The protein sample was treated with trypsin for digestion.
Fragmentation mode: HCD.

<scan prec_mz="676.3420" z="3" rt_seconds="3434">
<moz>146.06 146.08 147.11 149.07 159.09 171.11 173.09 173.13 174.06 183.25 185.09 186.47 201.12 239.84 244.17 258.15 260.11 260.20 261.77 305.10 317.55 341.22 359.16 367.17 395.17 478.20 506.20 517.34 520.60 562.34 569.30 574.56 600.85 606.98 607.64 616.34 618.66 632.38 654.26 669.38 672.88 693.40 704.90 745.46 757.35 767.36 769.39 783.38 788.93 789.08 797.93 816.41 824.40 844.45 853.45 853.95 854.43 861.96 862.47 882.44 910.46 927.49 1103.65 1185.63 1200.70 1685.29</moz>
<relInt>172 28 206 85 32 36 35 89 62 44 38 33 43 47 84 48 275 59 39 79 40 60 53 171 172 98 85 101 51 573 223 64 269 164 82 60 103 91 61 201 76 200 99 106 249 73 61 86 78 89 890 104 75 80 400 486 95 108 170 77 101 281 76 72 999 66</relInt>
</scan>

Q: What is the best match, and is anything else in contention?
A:
* (+42.01)-MMQGEAHPSASLIDRTIK - 99%

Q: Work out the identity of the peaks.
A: a(1) 146.06, y(1) 147.11, int(SL-CO) 173.13, b(1) 174.06, int(PS) 185.09, int(SL) 201.12, int(MQ) 260.11, y(2) 260.20, b(2) 305.10, int(GEAH) 395.17, b(9)++ 506.20, y(4) 517.34, y(11)++ 600.85, y(17)+++ 618.66, y(5) 632.38, y(12)++ 669.38, y(13)++ 704.90, y(6) 745.46, y(15)-H2O++ 788.93, y(15)++ 797.93, y(16)-NH3++ 853.45, y(16)-NH3++ 13C 853.95, y(16)++ 861.96, y(16)++ 13C 862.47, y(17)++ 927.49, y(10) 1103.65, y(11) 1200.70